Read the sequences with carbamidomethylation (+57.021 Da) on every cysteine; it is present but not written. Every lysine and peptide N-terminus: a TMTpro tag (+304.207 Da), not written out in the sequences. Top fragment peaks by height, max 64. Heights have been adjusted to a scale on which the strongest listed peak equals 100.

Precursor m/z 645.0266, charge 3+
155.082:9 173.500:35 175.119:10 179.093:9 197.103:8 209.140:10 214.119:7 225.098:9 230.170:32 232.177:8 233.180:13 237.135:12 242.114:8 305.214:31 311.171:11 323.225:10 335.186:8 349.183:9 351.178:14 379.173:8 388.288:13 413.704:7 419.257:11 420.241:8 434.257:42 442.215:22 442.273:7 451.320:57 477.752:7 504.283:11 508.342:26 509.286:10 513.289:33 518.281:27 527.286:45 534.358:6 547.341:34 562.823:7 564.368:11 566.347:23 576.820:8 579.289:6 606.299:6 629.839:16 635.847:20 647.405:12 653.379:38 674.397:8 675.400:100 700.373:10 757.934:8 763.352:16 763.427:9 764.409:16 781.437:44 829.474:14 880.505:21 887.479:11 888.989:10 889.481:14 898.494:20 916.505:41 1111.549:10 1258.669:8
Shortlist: {"ELQPGSHVQSDK": "99%"}
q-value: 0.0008
Fragment assignments:
155.082: internal-PG
197.103: internal-SH-28
209.140: internal-HV-28
225.098: internal-SH
237.135: internal-HV
242.114: internal-PGS
305.214: whole tag
379.173: internal-PGSH
434.257: b1
451.320: y1
509.286: y6^2
518.281: b7-18^2
527.286: b7^2
547.341: b2
566.347: y2
576.820: b8^2
606.299: internal-PGSHVQ
629.839: y9^2
647.405: a3
653.379: y3
675.400: b3
763.427: y4-18
764.409: y4-17
781.437: y4
829.474: b5
880.505: y5
898.494: b6-18
916.505: b6
1258.669: y9

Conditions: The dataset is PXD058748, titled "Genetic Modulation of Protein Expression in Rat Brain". The sample comes from Rattus norvegicus. Sample details: material: whole brain. Cleavage enzyme: trypsin. Instrument: Orbitrap Fusion, HCD.